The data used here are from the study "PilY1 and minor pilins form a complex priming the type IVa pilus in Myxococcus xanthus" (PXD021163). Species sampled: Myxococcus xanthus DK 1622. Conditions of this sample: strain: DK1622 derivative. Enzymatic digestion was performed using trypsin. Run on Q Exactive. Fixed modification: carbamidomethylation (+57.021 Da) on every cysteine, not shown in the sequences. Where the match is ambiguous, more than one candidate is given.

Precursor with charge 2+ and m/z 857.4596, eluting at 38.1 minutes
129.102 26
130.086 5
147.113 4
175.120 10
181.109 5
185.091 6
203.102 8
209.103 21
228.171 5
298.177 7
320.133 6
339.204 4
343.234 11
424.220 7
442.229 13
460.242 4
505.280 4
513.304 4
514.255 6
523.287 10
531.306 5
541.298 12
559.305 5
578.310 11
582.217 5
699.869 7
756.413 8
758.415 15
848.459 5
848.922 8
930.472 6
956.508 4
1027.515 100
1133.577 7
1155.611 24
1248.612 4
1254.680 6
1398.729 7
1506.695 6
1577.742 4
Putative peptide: TTLGSVKPGDQVNLER, 0.99
Elemental formula: C72H124N22O26 | Calculated monoisotopic mass: 1712.9057 Da | Precursor error: -0.6 ppm | Matched intensity: 65% | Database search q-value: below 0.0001 | Neutral mass: 1712.905 Da
Annotated peaks: y1+ 175.120, b2-H2O+ 185.091, b2+ 203.102, int VK 228.171, b3-H2O+ 298.177, b5-H2O+ 442.229, b5+ 460.242, y9++ 514.255, b6-H2O+ 541.298, b6+ 559.305, y10++ 578.310, y13++ 699.869, y14++ 756.413, y6+ 758.415, precursor-H2O++ 848.459, y8+ 930.472, b10+ 956.508, y9+ 1027.515, y10+ 1155.611, y11+ 1254.680, y13+ 1398.729